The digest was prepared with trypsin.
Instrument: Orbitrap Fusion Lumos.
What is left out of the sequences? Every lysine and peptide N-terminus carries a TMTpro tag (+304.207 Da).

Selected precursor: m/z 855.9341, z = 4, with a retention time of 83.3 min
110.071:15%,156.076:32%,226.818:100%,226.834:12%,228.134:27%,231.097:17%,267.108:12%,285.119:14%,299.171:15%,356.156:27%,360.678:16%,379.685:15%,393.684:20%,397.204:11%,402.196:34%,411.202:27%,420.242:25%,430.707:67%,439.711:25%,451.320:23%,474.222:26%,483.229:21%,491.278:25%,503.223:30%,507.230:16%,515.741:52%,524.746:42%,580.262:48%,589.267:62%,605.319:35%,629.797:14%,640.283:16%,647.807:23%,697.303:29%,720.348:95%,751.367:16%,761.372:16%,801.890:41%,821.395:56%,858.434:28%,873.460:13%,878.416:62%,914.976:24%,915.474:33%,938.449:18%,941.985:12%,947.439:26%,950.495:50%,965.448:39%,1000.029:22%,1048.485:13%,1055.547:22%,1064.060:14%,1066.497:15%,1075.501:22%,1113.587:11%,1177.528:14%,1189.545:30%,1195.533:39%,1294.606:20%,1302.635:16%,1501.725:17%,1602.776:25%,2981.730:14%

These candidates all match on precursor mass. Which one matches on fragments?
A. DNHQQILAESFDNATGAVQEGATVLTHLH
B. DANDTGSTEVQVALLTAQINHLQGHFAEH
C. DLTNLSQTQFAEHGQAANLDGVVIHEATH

DANDTGSTEVQVALLTAQINHLQGHFAEH, labeled B. Matches (b and y ions) = 2 for A, 30 for B and 3 for C.

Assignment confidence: confident
Peak labels: 156.076: y1 | 285.119: y2 | 356.156: y3 | 503.223: y4 | 640.283: y5 | 697.303: y6 | 938.449: y8 | 1075.501: y9 | 1189.545: y10 | 1302.635: y11 | 1501.725: y13 | 751.367: y13++ | 1602.776: y14 | 801.890: y14++ | 858.434: y15++ | 914.976: y16++ | 950.495: y17++ | 1000.029: y18++ | 1064.060: y19++ | 1113.587: y20++ | 420.242: b1 | 491.278: b2 | 605.319: b3 | 720.348: b4 | 821.395: b5 | 878.416: b6 | 965.448: b7 | 1066.497: b8 | 1195.533: b9 | 1294.606: b10 | 267.108: y2-H2O | 941.985: y17-NH3++ | 1055.547: y19-NH3++ | 947.439: b7-H2O | 1048.485: b8-H2O | 1177.528: b9-H2O | 228.134: int(VQ) | 231.097: int(TE) | 299.171: int(QVA) | 110.071: imm. H | 915.474: y16++ isotope